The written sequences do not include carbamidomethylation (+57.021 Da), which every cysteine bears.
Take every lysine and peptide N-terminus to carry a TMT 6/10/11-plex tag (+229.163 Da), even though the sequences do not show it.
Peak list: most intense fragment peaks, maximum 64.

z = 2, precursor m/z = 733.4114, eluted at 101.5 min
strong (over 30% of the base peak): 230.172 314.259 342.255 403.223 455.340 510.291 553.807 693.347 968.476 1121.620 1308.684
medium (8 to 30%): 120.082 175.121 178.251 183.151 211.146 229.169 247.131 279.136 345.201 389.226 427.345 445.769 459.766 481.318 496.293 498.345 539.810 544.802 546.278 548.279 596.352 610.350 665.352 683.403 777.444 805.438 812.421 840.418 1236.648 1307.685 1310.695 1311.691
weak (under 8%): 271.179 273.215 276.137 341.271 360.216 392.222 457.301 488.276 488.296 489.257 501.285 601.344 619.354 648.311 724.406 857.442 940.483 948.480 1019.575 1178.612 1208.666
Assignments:
  175.12 y(1) +R
  498.35 y(4) +PLL
  1121.62 y(10)
  345.20 b(1) +D
  489.26 b(3) +GS
  546.28 b(4) +G
  693.35 b(5) +F
  840.42 b(6) +F
  968.48 b(7) +Q
  1178.61 b(9) +PL
  271.18 y(2)-NH3
  481.32 y(4)-NH3
  665.35 a(5)
  812.42 a(6)
  940.48 a(7)
  724.41 parent-H2O++
  120.08 immonium F
  230.17 whole tag
Likeliest peptide: DGSGFFQPLLR (99%)
Modifications: only the fixed ones | Formula: C65[13C]4H105N16[15N]O18 | Monoisotopic mass: 1464.7928 Da | Cleavages seen: 8 of 10 | Protein match: Succinate dehydrogenase (Dhaf_0773, B8FWV1) | Position in protein: 215-225 | Protein's organism: Desulfitobacterium hafniense | Measured neutral mass: 1464.808 Da

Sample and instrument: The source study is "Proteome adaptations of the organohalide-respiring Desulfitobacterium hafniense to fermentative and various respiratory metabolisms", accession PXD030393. The specimen is from Desulfitobacterium hafniense DCB-2. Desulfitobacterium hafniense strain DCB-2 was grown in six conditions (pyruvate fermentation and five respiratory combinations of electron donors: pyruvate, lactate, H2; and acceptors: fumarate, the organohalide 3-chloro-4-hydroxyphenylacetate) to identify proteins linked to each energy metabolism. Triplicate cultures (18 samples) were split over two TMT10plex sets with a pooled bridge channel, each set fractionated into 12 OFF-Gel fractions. Conditions of this sample: strain: DCB-2; material: cells; extract: OFF-Gel peptide fraction; fraction: 06. Cleaved with trypsin. Mass spectrometer: Orbitrap Fusion Lumos. Fragmentation method: HCD.